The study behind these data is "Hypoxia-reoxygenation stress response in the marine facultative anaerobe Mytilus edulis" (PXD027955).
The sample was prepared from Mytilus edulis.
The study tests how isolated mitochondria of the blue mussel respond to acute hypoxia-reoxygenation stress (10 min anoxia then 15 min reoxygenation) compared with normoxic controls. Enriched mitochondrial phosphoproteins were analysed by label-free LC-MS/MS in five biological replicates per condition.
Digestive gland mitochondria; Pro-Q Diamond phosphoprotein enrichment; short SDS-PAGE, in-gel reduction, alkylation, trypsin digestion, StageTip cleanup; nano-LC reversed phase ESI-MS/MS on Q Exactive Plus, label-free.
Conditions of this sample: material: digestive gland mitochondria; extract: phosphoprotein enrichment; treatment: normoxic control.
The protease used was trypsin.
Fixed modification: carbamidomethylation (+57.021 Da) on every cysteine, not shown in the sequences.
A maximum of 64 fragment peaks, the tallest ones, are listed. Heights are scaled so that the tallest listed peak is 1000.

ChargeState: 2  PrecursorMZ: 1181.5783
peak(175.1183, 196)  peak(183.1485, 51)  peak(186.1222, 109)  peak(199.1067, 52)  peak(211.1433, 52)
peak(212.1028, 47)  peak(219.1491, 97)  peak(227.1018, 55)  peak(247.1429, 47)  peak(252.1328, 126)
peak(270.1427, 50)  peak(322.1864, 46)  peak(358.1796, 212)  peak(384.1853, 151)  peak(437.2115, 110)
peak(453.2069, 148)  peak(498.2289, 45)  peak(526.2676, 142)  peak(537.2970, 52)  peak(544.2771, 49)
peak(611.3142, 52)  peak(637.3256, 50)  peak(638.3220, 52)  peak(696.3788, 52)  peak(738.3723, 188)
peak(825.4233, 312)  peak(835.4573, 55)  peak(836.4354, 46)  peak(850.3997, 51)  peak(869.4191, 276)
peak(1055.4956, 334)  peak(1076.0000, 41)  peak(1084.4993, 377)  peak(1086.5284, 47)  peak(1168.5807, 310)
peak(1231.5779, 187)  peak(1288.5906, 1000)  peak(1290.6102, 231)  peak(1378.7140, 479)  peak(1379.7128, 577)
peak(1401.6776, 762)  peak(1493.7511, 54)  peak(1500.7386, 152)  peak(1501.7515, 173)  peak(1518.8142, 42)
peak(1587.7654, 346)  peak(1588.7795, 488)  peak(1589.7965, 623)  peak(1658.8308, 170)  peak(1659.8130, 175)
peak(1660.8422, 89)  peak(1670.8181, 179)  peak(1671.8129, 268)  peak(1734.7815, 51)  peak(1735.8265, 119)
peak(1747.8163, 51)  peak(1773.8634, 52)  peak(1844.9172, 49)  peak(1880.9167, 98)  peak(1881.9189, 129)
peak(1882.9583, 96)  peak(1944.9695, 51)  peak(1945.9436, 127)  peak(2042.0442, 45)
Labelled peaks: 175.1183 -> y1, 322.1864 -> y2, 696.3788 -> y5, 825.4233 -> y6, 1084.4993 -> y9, 1231.5779 -> y10, 1288.5906 -> y11, 1401.6776 -> y12, 1500.7386 -> y13, 1587.7654 -> y14, 1944.9695 -> y17, 247.1429 -> b2, 1670.8181 -> y15-CH4SO, 498.2289 -> b5-NH3, 611.3142 -> b6-NH3, 219.1491 -> a2, 358.1796 -> internal-PLM[Oxidation], 544.2771 -> internal-PLM[Oxidation]SV, 1501.7515 -> y13 M+1, 1588.7795 -> y14 M+1, 1589.7965 -> y14 M+2, 1671.8129 -> y15-CH4SO M+1
Potential peptides:
#1 VFGNPLM[Oxidation]SVIGFGSDEFNIFR - 99%
Modified residues: oxidation on M7 | Chemical formula: C109H160N26O31S | Theoretical neutral mass: 2361.1464 Da | Precursor error: -1.8 ppm | Matched intensity: 52% | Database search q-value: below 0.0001 | Residues the ladder does not order: V1-F2, G3-N4, P5-M7, G13-D15, F17-I19